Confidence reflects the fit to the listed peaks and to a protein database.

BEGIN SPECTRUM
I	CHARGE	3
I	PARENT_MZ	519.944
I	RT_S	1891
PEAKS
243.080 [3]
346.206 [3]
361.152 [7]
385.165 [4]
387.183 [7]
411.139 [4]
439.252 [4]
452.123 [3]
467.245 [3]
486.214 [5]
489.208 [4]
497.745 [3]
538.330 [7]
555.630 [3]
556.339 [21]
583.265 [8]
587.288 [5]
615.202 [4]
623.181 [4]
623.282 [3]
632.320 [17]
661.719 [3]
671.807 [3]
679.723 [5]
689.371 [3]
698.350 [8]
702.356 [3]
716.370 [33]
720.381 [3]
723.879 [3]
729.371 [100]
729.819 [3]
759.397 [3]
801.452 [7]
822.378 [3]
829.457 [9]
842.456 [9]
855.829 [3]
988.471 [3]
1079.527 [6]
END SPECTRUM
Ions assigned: 632.320 is y5; 729.371 is y6 +P; 842.456 is y7 +I; 556.339 is b5; 716.370 is b6 +C(cam); 829.457 is b7 +I; 387.183 is y3-17; 538.330 is b5-18; 361.152 is internal-SLC(cam); 439.252 is internal-IPLD; 486.214 is internal-LDQE; 489.208 is internal-QSLC(cam); 583.265 is internal-PLDQE
Possible peptides:
1. KVQSLC(cam)IPLDQEK: 90%
Modified residues: carbamidomethylation on C6
Formula: C67H116N18O22S
Theoretical neutral mass: 1556.8232 Da
Bonds covered: 4 of 12
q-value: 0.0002
Taxon: Mus musculus

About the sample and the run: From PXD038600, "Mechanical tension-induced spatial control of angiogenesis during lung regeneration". The sample comes from Mus musculus. Sample details: strain: C57BL/6; material: lung; extract: extracellular matrix. Protease used: trypsin. Instrument of acquisition: Q Exactive HF.